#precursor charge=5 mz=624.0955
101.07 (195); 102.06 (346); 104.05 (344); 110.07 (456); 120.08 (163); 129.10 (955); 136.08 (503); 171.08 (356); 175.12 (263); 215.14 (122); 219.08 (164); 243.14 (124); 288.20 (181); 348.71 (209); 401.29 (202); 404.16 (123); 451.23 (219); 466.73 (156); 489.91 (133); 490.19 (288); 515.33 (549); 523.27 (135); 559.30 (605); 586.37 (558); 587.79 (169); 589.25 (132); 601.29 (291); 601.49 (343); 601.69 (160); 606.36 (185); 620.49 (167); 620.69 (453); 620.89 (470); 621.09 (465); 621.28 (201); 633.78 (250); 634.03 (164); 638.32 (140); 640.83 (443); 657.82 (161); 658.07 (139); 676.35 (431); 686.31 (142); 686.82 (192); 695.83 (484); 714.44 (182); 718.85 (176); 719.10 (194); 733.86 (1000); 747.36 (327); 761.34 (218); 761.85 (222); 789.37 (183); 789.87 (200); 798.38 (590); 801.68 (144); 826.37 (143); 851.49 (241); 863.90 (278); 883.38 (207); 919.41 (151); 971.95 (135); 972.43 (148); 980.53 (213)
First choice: N[+0.9840]MKDAKDKLESEMEDAYHEHQANLLR (prob. 99%)
Modifications: deamidation on N1 | Theoretical neutral mass: 3115.4339 Da | Precursor mass error: +2.3 ppm | Bonds covered: 18 of 25 | Source protein: Splicing factor, proline- and glutamine-rich (SFPQ, P23246) | Location: 511-536 | Observed mass: 3115.441 Da | Order not fixed by the main ion series: N1-D4, A5-K8, S11-E12
Labelled peaks:
* 733.86 = y12²⁺
* 559.30 = y9²⁺
* 798.38 = y13²⁺
* 586.37 = y5
* 515.33 = y4
* 136.08 = imm(Y)
* 695.83 = b12²⁺
* 620.89 = precursor-NH3⁵⁺ isotope
* 621.09 = precursor-NH3⁵⁺ 2nd isotope
* 110.07 = imm(H)
* 620.69 = precursor-NH3⁵⁺
* 640.83 = y10²⁺
* 676.35 = y11²⁺
* 102.06 = imm(E)
* 104.05 = imm(M)
* 490.19 = b4
* 863.90 = y14²⁺
* 175.12 = y1
* 851.49 = y7
* 761.85 = b13²⁺ isotope
* 451.23 = y11³⁺
* 761.34 = b13²⁺
* 980.53 = y8
* 883.38 = b15²⁺
* 401.29 = y3
* 789.87 = y13-NH3²⁺
* 101.07 = imm(Q)
* 686.82 = b12-H2O²⁺
* 789.37 = y13-H2O²⁺
* 288.20 = y2
* 587.79 = b10²⁺
* 620.49 = precursor-H2O⁵⁺
* 219.08 = a2
* 466.73 = b8²⁺
* 919.41 = y15-H2O²⁺
* 801.68 = b20³⁺
* 523.27 = b9²⁺
* 971.95 = y16²⁺
* 589.25 = b15³⁺
* 243.14 = int. LE
* 215.14 = int. LE-CO

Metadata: The biological material was derived from Homo sapiens. The sample: extract: whole proteome; method: triplex SILAC (light/medium/heavy), basic reversed-phase fractionation, Q Exactive; silac mix: light DMSO, medium lenalidomide 1 uM, heavy lenalidomide 10 uM; fraction: 02. Digestion protease: trypsin. Fragmentation was done with HCD.